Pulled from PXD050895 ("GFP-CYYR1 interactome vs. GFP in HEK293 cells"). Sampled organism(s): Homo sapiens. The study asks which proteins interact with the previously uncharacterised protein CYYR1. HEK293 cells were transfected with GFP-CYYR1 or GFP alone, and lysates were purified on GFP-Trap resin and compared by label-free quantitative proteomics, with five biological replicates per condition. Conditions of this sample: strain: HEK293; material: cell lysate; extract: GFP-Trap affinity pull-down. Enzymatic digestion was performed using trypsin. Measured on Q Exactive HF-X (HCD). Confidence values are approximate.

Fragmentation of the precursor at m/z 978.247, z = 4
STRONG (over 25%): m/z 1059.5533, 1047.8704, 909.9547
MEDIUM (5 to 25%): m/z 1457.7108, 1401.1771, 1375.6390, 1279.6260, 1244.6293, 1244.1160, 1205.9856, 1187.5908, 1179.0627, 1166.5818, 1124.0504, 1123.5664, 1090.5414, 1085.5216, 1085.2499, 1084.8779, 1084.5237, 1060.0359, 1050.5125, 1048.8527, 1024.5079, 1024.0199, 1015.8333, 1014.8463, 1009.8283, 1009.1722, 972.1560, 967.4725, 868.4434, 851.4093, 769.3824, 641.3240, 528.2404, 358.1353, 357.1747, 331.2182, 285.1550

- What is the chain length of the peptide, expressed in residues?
  Residue count: 35.

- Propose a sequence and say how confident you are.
  VANQDLQVQLDQALQQALDPNSKGNSLFAEVEDRR - high

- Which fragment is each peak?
  331.2182 → y2+
909.9547 → y16++
967.4725 → y17++
1024.0199 → y18++
1059.5533 → y19++
1123.5664 → y20++
1187.5908 → y21++
1244.1160 → y22++
1279.6260 → y23++
1401.1771 → y25++
1457.7108 → y26++
972.1560 → y26+++
1014.8463 → y27+++
1047.8704 → y28+++
1090.5414 → y29+++
1166.5818 → y31+++
285.1550 → b3+
528.2404 → b5+
641.3240 → b6+
769.3824 → b7+
868.4434 → b8+
1375.6390 → y12-NH3+
1050.5125 → y19-H2O++
1179.0627 → y21-NH3++
851.4093 → b8-NH3+
357.1747 → int(QDL)
358.1353 → int(NQD)